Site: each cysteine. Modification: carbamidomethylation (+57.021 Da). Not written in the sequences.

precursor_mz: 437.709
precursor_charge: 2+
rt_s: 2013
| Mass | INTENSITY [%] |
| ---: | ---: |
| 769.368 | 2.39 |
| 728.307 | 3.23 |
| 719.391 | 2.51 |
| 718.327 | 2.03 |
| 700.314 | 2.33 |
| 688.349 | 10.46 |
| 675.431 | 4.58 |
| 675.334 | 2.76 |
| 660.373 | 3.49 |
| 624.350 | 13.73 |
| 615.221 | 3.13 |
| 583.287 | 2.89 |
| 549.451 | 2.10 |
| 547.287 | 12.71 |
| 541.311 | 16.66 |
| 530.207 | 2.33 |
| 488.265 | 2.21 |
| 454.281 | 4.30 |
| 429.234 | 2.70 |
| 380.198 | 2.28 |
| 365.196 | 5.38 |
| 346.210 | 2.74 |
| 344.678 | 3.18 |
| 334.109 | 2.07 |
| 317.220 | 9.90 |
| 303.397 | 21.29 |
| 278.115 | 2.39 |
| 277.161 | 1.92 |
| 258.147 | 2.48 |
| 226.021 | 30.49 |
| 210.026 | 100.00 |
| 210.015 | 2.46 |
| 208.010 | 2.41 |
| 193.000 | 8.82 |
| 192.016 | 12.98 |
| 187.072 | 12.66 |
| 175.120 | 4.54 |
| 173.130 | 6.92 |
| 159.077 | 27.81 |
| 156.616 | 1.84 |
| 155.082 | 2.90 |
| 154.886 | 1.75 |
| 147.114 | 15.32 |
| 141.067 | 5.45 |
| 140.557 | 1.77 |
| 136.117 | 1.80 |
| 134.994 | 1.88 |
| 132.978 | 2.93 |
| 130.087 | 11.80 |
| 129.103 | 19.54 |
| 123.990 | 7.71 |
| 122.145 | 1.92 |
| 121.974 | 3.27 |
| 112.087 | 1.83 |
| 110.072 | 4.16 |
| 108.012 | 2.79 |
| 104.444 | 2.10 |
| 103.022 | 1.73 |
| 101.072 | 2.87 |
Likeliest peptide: DAM(ox)SHGLK (0.99)
Modifications: oxidation on M3; Chemical formula: C35H59N11O13S; Explained intensity: 36%; Bond coverage: 7 of 7; Protein: Aconitate hydratase, mitochondrial (mAcon1, Q9VIE8); Position in protein: 410-417; Protein's organism: Drosophila melanogaster; Measured neutral mass: 873.403 Da; Order taken from the database: none
Marked peaks: immonium H at 110.072, y1-H2O at 129.103, y1-NH3 at 130.087, y1 at 147.114, a2 at 159.077, b2 at 187.072, y3 at 317.220, b3 at 334.109, y6++ at 344.678, y7++ at 380.198, y4 at 454.281, y5 at 541.311, b6 at 615.221, y6-CH4SO at 624.350, y6 at 688.349, a7 at 700.314, b7 at 728.307

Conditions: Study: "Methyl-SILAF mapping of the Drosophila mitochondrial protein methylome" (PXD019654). The sample under study is from Drosophila melanogaster. The protein sample was treated with trypsin for digestion. Fragmentation: HCD.